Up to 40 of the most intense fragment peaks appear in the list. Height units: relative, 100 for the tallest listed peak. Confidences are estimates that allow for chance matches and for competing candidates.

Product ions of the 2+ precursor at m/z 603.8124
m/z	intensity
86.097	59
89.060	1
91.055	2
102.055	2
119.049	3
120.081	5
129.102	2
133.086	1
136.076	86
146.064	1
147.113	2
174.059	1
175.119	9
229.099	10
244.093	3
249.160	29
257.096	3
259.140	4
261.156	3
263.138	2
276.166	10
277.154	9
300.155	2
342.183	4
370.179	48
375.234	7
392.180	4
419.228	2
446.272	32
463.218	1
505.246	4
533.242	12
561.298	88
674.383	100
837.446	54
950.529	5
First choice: C(+39.99)ILYIDAVTR [favoured, 75%]; something else [outside chance, 25%]
Ion assignments: 674.383 is y6, 561.298 is y5, 136.076 is Imm-Y, 86.097 is Imm-L/I, 837.446 is y7, 370.179 is b3, 446.272 is y4, 249.160 is internal LY-CO, 533.242 is b4, 276.166 is y2, 229.099 is a2, 277.154 is internal LY, 175.119 is y1, 375.234 is y3, 950.529 is y8, 342.183 is a3, 259.140 is y2-NH3, 505.246 is a4, 392.180 is internal YID, 257.096 is b2, 419.228 is y7²⁺, 300.155 is internal IDA, 463.218 is internal YIDA

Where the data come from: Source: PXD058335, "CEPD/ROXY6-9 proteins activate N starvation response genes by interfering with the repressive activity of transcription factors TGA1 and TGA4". Sample organism: Arabidopsis thaliana. Experimental condition: strain: Col-0; material: root; treatment: biotin 150 µM, 1 h; extract: streptavidin pull-down of biotinylated proteins. Peptides were generated by digestion with trypsin. Acquired on Q Exactive HF. Processing: isotope clusters collapsed and converted to charge 1; other peaks left as measured.